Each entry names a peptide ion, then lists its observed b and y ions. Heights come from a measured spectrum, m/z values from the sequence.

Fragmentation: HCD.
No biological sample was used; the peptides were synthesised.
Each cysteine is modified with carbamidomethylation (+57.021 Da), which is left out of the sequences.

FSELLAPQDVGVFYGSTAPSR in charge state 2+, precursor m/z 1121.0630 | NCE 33
mz:175.119 int:132 = y1+,
mz:235.108 int:120 = b2+,
mz:359.204 int:175 = y3+,
mz:364.150 int:268 = b3+,
mz:430.241 int:84 = y4+,
mz:477.234 int:175 = b4+,
mz:531.289 int:53 = y5+,
mz:618.321 int:30 = y6+,
mz:675.342 int:157 = y7+,
mz:838.405 int:141 = y8+,
mz:985.474 int:271 = y9+,
mz:1084.542 int:51 = y10+,
mz:1141.564 int:379 = y11+,
mz:1240.632 int:352 = y12+,
mz:1355.659 int:173 = y13+,
mz:1483.718 int:44 = y14+,
mz:1580.770 int:999 = y15+,
mz:1651.807 int:234 = y16+,
mz:1764.891 int:57 = y17+

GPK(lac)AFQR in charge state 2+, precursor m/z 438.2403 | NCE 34
mz:155.081 int:143 = b2+,
mz:175.119 int:518 = y1+,
mz:303.178 int:186 = y2+,
mz:355.198 int:348 = b3+,
mz:361.203 int:14 = y5++,
mz:409.730 int:291 = y6++,
mz:426.235 int:29 = b4+,
mz:450.246 int:280 = y3+,
mz:521.283 int:999 = y4+,
mz:721.399 int:667 = y5+

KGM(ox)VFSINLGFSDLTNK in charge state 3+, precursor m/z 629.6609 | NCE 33
mz:147.113 int:238 = y1+,
mz:167.083 int:47 = b3++,
mz:181.605 int:392 = y3++,
mz:186.124 int:104 = b2+,
mz:261.156 int:300 = y2+,
mz:333.668 int:52 = b6++,
mz:362.203 int:230 = y3+,
mz:432.228 int:107 = b4+,
mz:475.287 int:179 = y4+,
mz:579.296 int:109 = b5+,
mz:590.314 int:141 = y5+,
mz:666.328 int:511 = b6+,
mz:677.346 int:706 = y6+,
mz:779.412 int:302 = b7+,
mz:824.415 int:368 = y7+,
mz:881.436 int:999 = y8+,
mz:893.455 int:714 = b8+,
mz:994.520 int:168 = y9+,
mz:1063.560 int:151 = b10+,
mz:1108.563 int:98 = y10+

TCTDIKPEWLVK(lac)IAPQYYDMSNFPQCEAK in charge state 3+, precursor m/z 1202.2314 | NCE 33
mz:147.113 int:704 = y1+,
mz:218.150 int:999 = y2+,
mz:347.193 int:330 = y3+